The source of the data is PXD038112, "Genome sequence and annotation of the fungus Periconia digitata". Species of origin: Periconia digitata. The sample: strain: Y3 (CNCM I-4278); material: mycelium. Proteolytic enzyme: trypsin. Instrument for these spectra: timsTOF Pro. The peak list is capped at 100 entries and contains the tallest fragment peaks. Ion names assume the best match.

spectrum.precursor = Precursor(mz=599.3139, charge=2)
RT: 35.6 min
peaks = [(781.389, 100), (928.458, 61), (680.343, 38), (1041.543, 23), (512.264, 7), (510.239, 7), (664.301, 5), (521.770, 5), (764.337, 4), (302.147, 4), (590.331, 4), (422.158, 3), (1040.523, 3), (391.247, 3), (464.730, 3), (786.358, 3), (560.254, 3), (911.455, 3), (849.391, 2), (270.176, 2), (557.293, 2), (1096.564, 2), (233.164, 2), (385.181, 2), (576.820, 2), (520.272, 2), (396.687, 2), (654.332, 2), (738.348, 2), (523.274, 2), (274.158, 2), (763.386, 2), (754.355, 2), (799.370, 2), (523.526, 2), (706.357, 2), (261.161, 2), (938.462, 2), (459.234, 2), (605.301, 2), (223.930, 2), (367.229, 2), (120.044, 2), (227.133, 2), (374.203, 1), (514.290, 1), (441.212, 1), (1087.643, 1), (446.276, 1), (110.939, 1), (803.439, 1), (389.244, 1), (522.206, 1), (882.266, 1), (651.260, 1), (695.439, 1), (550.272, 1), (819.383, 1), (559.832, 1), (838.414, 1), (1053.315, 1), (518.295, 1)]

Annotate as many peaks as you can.
b3 = 270.176 | y8++ = 464.730 | y4 = 510.239 | y9-H2O++ = 512.264 | b5 = 518.295 | y6 = 680.343 | y7-H2O = 763.386 | y7 = 781.389 | y8 = 928.458 | y9 = 1041.543

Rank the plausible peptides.
GVLFTGLMMTK
Assignment confidence: secure, 99%